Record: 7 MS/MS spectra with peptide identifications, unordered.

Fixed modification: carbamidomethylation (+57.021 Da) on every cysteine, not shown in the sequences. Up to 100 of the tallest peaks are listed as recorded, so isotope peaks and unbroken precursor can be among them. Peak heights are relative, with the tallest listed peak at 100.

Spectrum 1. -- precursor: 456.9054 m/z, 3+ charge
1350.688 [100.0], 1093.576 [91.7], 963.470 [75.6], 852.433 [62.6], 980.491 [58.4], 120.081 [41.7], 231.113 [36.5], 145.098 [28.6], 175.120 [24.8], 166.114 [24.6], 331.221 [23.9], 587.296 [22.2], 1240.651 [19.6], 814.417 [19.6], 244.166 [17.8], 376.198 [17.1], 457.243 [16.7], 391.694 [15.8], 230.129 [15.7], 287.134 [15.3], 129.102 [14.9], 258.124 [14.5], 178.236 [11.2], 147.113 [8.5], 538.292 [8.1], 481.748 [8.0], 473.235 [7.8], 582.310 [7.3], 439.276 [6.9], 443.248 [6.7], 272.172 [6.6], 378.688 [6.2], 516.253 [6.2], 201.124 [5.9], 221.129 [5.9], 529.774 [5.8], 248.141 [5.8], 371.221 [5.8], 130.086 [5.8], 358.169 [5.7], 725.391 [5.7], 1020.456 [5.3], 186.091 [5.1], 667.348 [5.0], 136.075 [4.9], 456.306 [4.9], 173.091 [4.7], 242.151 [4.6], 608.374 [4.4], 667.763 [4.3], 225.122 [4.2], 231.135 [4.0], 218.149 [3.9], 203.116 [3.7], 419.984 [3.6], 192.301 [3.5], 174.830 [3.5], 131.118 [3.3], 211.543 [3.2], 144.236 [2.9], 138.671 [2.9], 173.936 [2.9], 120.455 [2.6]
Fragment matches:
mz,ion
175.12,y1
331.22,y2
166.11,y2(2+)
376.20,y6(2+)
852.43,y7
980.49,y8
1093.58,y9
1240.65,y10
516.25,y4-NH3
587.30,y5-NH3
963.47,y8-NH3
481.75,y8-H2O(2+)
538.29,y9-H2O(2+)
258.12,b2-H2O
248.14,a2
242.15,int. LQ
120.08,immonium F
Sequences that fit: {"QFLQTFASDRR": "near certain"}
PTMs: none

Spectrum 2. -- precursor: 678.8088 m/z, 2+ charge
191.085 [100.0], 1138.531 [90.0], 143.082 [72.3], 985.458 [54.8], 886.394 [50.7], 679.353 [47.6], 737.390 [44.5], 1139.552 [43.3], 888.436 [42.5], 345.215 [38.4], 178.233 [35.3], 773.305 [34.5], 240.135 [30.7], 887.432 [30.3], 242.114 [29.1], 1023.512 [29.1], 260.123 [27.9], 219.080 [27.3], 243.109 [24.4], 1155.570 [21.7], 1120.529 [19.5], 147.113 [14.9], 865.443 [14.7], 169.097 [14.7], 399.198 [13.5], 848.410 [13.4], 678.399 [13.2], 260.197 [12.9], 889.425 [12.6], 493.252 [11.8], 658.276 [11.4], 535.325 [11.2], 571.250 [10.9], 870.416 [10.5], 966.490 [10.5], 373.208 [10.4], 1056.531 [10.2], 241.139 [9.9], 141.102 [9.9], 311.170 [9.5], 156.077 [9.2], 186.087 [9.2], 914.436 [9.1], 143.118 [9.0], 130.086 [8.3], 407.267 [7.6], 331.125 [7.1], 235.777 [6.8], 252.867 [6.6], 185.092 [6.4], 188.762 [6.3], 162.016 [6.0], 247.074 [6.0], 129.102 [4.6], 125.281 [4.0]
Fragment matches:
mz,ion
147.11,y1
260.20,y2
407.27,y3
535.33,y4
737.39,y6
865.44,y7
966.49,y8
1023.51,y9
1138.53,y10
219.08,b2
129.10,y1-H2O
130.09,y1-NH3
848.41,y7-NH3
1120.53,y10-H2O
191.09,a2
331.13,int. QSD
Sequences that fit: {"SMDGTQSDQFLK": "near certain"}
PTMs: none

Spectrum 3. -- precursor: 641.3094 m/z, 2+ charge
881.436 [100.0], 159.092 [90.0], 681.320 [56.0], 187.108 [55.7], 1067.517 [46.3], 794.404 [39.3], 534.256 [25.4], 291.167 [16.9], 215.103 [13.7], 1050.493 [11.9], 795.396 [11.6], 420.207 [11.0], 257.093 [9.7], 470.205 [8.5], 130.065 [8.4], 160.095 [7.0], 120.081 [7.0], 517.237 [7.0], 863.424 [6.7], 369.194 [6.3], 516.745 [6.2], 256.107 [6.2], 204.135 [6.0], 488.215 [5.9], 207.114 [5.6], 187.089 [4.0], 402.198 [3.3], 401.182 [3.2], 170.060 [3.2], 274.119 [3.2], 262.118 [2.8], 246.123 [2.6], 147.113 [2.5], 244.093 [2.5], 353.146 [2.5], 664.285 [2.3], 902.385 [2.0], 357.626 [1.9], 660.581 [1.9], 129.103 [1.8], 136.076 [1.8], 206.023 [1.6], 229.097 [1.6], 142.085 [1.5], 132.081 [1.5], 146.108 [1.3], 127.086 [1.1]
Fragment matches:
mz,ion
147.11,y1
204.14,y2
291.17,y3
420.21,y4
534.26,y5
681.32,y6
794.40,y7
881.44,y8
1067.52,y9
215.10,b2
401.18,b3
488.22,b4
129.10,y1-H2O
402.20,y4-H2O
863.42,y8-H2O
1050.49,y9-NH3
470.21,b4-H2O
187.11,a2
244.09,int. NE
246.12,int. WS-CO
256.11,int. WS-H2O
262.12,int. FN
274.12,int. WS
120.08,immonium F
159.09,immonium W
160.10,immonium W M+1
Sequences that fit: {"DVWSLFNESGK": "near certain"}
PTMs: none

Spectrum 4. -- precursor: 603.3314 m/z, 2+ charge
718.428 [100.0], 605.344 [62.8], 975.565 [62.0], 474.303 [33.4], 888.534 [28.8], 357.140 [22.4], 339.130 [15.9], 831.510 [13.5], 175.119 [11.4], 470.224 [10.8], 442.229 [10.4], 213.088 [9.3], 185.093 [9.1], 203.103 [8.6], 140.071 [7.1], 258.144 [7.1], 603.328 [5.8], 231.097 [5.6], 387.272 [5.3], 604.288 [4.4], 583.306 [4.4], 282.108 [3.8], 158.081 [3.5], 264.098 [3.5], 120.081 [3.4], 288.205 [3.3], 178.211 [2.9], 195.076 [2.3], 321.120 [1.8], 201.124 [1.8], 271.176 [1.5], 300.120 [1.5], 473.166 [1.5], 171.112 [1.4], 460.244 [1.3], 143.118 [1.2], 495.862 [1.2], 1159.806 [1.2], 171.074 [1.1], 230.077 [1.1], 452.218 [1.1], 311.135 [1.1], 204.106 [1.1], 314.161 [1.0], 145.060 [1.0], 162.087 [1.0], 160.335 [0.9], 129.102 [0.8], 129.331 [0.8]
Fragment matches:
mz,ion
175.12,y1
288.21,y2
387.27,y3
474.30,y4
605.34,y5
718.43,y6
831.51,y7
888.53,y8
975.57,y9
231.10,b2
271.18,y2-NH3
213.09,b2-H2O
300.12,b3-H2O
357.14,b4-H2O
470.22,b5-H2O
583.31,b6-H2O
203.10,a2
603.33,precursor(2+)
143.12,int. GL-CO
145.06,int. SG
171.11,int. GL
258.14,int. SGL
204.11,a2 M+1
Sequences that fit: {"ETSGLLMSVIR": "near certain"}
PTMs: none

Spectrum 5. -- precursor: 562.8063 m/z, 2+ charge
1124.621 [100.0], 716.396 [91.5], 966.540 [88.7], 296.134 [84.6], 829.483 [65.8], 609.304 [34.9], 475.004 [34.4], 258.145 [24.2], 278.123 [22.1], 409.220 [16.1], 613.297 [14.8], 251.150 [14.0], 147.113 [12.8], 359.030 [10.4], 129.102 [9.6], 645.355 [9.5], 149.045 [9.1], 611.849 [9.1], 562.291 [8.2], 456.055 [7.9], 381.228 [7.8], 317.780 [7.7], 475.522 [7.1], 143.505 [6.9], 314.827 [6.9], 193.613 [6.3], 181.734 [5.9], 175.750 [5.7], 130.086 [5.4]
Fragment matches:
mz,ion
147.11,y1
645.36,y5
716.40,y6
829.48,y7
966.54,y8
296.13,b3
409.22,b4
609.30,b6
129.10,y1-H2O
130.09,y1-NH3
258.15,y2-NH3
278.12,b3-H2O
381.23,a4
251.15,int. HL
Sequences that fit: {"SAHLAELQQK": "near certain"}
PTMs: none

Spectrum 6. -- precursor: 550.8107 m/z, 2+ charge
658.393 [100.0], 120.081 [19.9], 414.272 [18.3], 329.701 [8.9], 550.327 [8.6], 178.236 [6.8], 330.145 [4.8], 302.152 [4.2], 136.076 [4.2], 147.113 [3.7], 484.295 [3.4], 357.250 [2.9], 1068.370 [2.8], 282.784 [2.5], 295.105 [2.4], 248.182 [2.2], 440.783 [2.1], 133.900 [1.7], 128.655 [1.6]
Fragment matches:
mz,ion
147.11,y1
357.25,y3
414.27,y4
658.39,y6
329.70,y6(2+)
330.15,b3
302.15,a3
120.08,immonium F
Sequences that fit: {"(-17.03)-QAFLPFGPIK": "near certain"}
PTMs: cyclisation to pyroglutamate on the N-terminus

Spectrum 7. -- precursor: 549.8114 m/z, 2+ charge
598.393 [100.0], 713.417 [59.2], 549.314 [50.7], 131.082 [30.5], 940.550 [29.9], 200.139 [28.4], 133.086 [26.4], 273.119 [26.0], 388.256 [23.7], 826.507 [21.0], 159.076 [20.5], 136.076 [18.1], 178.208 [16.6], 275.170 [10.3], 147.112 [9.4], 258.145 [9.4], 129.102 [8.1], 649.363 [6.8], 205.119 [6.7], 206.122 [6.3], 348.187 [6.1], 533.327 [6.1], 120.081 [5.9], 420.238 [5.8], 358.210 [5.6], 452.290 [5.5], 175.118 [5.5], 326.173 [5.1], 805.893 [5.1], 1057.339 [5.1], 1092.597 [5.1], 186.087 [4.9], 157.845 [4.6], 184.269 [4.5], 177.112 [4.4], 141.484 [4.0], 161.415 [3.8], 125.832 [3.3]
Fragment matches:
mz,ion
147.11,y1
275.17,y2
388.26,y3
598.39,y5
713.42,y6
826.51,y7
940.55,y8
159.08,b2
273.12,b3
129.10,y1-H2O
258.15,y2-NH3
131.08,a2
186.09,int. AN
326.17,int. IDP
Sequences that fit: {"SANIDPILQK": "near certain"}
PTMs: none

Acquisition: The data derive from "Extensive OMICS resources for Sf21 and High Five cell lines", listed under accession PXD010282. Species listed for the study: Spodoptera frugiperda and Trichoplusia ni. The enzyme used for digestion was trypsin. The software merged each recognised isotope cluster into one peak at charge 1.